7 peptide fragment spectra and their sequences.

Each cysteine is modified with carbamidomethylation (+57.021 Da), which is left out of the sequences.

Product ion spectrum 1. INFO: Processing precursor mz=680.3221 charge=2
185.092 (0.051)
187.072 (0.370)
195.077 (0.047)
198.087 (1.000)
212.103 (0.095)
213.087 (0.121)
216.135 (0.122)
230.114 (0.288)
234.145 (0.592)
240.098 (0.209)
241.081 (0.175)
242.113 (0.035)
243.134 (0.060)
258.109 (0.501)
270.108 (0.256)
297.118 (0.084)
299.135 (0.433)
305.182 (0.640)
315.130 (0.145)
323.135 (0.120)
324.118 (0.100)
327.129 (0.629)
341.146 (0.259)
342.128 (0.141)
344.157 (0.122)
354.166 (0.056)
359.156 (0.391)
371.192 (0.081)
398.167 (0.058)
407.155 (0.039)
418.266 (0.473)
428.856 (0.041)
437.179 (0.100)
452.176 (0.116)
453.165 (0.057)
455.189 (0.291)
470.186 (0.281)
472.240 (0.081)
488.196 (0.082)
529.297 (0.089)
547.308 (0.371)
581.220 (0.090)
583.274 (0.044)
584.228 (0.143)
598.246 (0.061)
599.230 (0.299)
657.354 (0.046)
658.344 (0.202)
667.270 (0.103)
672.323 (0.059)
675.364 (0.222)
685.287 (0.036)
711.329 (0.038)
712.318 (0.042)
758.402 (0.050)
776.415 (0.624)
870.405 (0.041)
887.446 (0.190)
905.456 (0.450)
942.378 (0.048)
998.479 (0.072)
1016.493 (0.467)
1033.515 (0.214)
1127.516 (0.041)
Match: (+26)-GGGEQETQELASK (very likely)
Monoisotopic mass: 1358.6314 Da
Precursor error: -1.3 ppm
Cleavages seen: 9 of 12
Ion assignments:
int. GE: 187.072
b(3): 198.087
int. TQ-H2O: 212.103
y(2)-H2O: 216.135
int. TQ: 230.114
y(2): 234.145
int. EQ-H2O: 240.098
int. EL: 243.134
int. EQ: 258.109
int. GEQ-H2O: 297.118
a(4): 299.135
y(3): 305.182
int. GEQ: 315.130
b(4): 327.129
int. QET-H2O: 341.146
int. QET: 359.156
int. QEL: 371.192
y(4): 418.266
b(5)-H2O: 437.179
b(5): 455.189
int. TQEL: 472.240
int. EQET: 488.196
y(5)-H2O: 529.297
y(5): 547.308
b(6): 584.228
y(6)-H2O: 657.354
y(6)-NH3: 658.344
b(7)-H2O: 667.270
y(6): 675.364
y(7)-H2O: 758.402
y(7): 776.415
y(8)-H2O: 887.446
y(8): 905.456
b(9): 942.378
y(9)-NH3: 1016.493
y(9): 1033.515

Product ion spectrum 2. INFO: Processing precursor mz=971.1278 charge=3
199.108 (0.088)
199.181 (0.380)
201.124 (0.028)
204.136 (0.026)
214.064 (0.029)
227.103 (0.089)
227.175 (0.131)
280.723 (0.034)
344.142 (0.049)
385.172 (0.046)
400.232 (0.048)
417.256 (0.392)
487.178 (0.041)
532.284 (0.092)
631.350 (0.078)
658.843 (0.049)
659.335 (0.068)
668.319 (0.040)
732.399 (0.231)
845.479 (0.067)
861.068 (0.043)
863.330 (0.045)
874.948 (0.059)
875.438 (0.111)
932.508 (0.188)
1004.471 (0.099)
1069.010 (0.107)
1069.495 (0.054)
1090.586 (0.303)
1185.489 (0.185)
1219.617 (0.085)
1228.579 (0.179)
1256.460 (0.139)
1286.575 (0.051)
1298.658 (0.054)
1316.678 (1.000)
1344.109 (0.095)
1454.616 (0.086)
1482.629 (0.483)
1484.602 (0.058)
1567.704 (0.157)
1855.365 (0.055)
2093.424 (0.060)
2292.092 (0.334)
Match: LIDDYGVEEEPAELPEGTSLTVDNKR with a sodium ion in place of a proton (+21.982 Da); the site is not settled (very likely)
Ion assignments:
int. EP-CO: 199.108
a(2): 199.181
int. SL: 201.124
int. EP: 227.103
b(2): 227.175
int. IDD: 344.142
int. PEGT: 385.172
y(3)-NH3: 400.232
y(3): 417.256
y(4): 532.284
y(5): 631.350
y(12)(2+): 658.843
y(6): 732.399
y(7): 845.479
y(16)(2+): 874.948
y(8): 932.508
y(10): 1090.586
y(11): 1219.617
y(12)-H2O: 1298.658
y(12): 1316.678
b(13): 1482.629
y(21): 2292.092

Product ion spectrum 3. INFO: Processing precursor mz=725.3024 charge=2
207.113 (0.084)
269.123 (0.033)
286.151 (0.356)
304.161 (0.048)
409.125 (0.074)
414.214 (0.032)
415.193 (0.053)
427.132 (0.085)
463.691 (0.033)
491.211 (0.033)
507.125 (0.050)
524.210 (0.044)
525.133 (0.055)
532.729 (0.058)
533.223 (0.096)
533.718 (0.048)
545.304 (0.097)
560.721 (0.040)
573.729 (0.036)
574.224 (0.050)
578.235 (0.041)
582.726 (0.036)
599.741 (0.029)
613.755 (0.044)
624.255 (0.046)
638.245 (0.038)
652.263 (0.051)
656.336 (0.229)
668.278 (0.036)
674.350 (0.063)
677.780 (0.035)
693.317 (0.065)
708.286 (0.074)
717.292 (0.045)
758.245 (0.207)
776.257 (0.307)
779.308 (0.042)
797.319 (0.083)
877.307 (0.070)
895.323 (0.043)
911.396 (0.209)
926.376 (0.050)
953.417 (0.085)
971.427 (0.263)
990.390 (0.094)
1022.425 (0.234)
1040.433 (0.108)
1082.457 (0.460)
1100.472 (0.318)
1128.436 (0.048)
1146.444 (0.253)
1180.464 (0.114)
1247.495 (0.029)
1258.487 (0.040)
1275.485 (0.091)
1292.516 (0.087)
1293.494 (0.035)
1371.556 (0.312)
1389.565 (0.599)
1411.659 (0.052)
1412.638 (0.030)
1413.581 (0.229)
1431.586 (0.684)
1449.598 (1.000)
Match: YADEMKEIQER + a calcium ion in place of two protons (+37.947 Da) (site open) (very likely)
Ion assignments:
a(2): 207.113
y(2)-H2O: 286.151
y(2): 304.161
int. E(ca)MK-H2O: 409.125
y(3)-H2O: 414.214
y(3)-NH3: 415.193
int. E(ca)MK: 427.132
y(4): 545.304
b(9)(2+): 573.729
y(9)-NH3(2+): 599.741
b(10)(2+): 638.245
y(5)-H2O: 656.336
y(5): 674.350
b(6)-H2O: 758.245
b(6): 776.257
y(8)-H2O: 1082.457
y(8): 1100.472
b(9)-H2O: 1128.436
b(9): 1146.444
a(10): 1247.495
b(10): 1275.485
precursor: 1449.598

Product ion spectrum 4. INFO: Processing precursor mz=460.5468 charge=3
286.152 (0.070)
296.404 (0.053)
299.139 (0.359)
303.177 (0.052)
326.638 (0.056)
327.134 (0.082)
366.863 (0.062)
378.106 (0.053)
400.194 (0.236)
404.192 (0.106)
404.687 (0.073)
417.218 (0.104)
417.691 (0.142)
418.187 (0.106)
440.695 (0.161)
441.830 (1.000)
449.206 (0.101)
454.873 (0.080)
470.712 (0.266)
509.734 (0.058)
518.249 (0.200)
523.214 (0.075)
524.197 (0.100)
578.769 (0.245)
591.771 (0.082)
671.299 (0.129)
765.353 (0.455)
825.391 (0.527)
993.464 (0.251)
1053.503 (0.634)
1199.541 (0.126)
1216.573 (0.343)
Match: YYLDLKENQR, carrying a calcium ion in place of two protons (+37.947 Da) at an undetermined site (very likely)
Ion assignments:
y(2)-NH3: 286.152
a(2): 299.139
y(2): 303.177
b(2): 327.134
y(3)-NH3: 400.194
y(6)-H2O(2+): 404.192
y(6)-NH3(2+): 404.687
y(3): 417.218
precursor-NH3(3+): 454.873
y(7)(2+): 470.712
y(8)-H2O(2+): 518.249
y(6): 825.391
y(8): 1053.503
y(9)-NH3: 1199.541
y(9): 1216.573

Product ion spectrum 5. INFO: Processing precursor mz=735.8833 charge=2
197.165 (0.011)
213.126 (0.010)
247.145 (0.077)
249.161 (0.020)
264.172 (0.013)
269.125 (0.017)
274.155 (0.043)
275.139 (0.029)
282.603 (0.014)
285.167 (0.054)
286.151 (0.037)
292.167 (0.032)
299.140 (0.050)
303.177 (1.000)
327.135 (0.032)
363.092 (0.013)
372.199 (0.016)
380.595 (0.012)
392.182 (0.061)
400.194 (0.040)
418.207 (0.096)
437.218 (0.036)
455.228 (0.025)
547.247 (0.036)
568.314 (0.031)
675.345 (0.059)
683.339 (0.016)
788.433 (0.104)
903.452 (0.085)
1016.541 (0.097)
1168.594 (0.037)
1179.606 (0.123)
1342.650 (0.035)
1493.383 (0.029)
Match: KYYLDLKEN(deam)QR (near certain)
Monoisotopic mass: 1469.7514 Da
Precursor error: +0.4 ppm
Cleavages seen: 9 of 10
Ion assignments:
a(2): 264.172
b(2)-H2O: 274.155
b(2)-NH3: 275.139
y(2)-H2O: 285.167
y(2)-NH3: 286.151
b(2): 292.167
int. YY-CO: 299.140
y(2): 303.177
int. YY: 327.135
int. YLD: 392.182
y(3)-H2O: 400.194
y(3): 418.207
b(3)-H2O: 437.218
b(3): 455.228
y(4): 547.247
b(4): 568.314
y(5): 675.345
b(5): 683.339
y(6): 788.433
y(7): 903.452
y(8): 1016.541
b(9): 1168.594
y(9): 1179.606
y(10): 1342.650

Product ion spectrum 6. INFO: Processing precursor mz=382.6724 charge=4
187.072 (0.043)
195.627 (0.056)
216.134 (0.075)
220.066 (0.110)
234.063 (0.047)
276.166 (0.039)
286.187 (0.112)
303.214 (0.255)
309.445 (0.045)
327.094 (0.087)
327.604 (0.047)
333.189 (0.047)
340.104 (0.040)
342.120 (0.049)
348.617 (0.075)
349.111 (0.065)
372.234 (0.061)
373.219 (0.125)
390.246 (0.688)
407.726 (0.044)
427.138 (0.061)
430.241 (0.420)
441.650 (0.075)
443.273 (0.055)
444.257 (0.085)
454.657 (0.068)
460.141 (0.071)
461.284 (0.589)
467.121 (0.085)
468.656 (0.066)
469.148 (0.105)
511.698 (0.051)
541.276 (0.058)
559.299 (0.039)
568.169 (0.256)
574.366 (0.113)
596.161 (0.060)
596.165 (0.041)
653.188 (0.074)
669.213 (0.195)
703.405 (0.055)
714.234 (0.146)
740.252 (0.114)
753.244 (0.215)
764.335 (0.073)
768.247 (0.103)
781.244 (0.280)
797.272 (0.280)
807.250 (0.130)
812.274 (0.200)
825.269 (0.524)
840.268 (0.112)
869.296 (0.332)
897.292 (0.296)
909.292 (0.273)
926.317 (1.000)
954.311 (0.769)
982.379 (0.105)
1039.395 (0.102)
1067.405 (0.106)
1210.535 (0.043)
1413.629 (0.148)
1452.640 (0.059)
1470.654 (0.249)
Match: GGGEQETQELASKR with a calcium ion in place of two protons (+37.947 Da); the site is not settled (very likely)
Ion assignments:
y(3)(2+): 195.627
int. SK: 216.134
y(2)-NH3: 286.187
y(2): 303.214
y(3)-H2O: 372.234
y(3)-NH3: 373.219
y(3): 390.246
y(7)-NH3(2+): 407.726
y(4)-H2O: 443.273
y(4)-NH3: 444.257
y(4): 461.284
b(5): 467.121
a(6): 568.169
y(5): 574.366
b(6): 596.161
y(6): 703.405
precursor(2+): 764.335
a(8): 797.272
b(8)-H2O: 807.250
b(8): 825.269
a(9): 926.317
b(9): 954.311
a(10): 1039.395
b(10): 1067.405
y(12): 1413.629
y(13)-H2O: 1452.640
y(13): 1470.654

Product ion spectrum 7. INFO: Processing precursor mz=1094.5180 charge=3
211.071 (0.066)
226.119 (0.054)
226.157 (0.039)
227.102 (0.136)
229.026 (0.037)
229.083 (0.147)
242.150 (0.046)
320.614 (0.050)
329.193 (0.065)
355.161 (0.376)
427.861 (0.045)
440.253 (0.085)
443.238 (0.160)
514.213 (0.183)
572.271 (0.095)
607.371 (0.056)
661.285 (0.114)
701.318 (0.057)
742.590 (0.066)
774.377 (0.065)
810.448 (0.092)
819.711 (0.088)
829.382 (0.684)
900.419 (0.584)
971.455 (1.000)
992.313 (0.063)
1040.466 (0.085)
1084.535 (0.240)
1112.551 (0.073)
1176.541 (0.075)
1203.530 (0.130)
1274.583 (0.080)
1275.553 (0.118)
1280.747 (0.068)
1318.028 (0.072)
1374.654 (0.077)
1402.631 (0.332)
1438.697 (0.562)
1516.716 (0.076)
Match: (+26)-DSLGDFIEHYAQLGPSSPEQLAAGAEEGGGPR (very likely)
Monoisotopic mass: 3280.5273 Da
Precursor error: +1.5 ppm
Cleavages seen: 17 of 31
Ion assignments:
b(2)-H2O: 211.071
int. PE: 227.102
b(2): 229.083
int. QL: 242.150
y(3): 329.193
int. PEQ: 355.161
y(5): 443.238
b(5): 514.213
y(6): 572.271
b(6): 661.285
y(7): 701.318
b(7): 774.377
y(9): 829.382
y(10): 900.419
y(11): 971.455
b(9): 1040.466
y(12): 1084.535
y(23)-H2O(2+): 1112.551
b(10): 1203.530
b(11): 1274.583
b(12): 1402.631
y(15): 1438.697

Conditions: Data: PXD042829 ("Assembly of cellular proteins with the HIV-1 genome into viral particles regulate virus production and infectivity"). This one is from Homo sapiens. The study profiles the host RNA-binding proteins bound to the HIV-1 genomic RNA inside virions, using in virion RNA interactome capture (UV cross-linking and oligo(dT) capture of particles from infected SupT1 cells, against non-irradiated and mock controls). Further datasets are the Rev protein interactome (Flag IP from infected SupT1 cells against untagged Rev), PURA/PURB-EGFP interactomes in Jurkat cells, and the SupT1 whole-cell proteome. Digestion of the proteins employed trypsin. MS instrument: Q Exactive. The software merged each recognised isotope cluster into one peak at charge 1.